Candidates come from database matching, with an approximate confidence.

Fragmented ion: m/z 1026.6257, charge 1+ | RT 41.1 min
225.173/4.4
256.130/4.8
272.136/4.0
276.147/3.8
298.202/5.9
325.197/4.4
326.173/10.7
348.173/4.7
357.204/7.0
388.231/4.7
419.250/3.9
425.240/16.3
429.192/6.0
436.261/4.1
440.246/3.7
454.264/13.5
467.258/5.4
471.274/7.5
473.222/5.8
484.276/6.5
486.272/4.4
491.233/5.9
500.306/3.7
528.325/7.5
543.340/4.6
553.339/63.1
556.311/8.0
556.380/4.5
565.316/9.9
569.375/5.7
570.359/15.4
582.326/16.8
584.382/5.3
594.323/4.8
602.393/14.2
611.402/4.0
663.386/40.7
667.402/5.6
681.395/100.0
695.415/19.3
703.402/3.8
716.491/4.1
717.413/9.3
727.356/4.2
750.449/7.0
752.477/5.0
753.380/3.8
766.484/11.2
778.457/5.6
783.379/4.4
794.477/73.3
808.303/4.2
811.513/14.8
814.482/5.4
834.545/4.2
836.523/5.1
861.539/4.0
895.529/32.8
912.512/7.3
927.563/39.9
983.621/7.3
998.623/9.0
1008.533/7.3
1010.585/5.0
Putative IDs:
1) VPLDKQITI (confidence 0.99)
Mods: none
Theoretical neutral mass: 1025.6121 Da
Protein match: Guanine nucleotide-binding protein-like 3 (GNL3, Q9BVP2)
Precursor neutral mass: 1025.618 Da
Peak labels: {"326.173": "internal PLD", "425.240": "b4", "454.264": "internal PLDK", "553.339": "b5", "582.326": "internal PLDKQ", "584.382": "y5-H2O", "602.393": "y5", "663.386": "b6-H2O", "681.395": "b6", "695.415": "internal PLDKQI", "717.413": "y6", "766.484": "a7", "794.477": "b7", "895.529": "b8", "927.563": "y8"}

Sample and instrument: Source species: Homo sapiens. The sample: material: pancreatic islets; clinical group: non-diabetic donor; treatment: none (untreated); extract: HLA class I-bound peptides (W6/32 immunoprecipitation). No protease was used to prepare these peptides. The instrument was timsTOF SCP.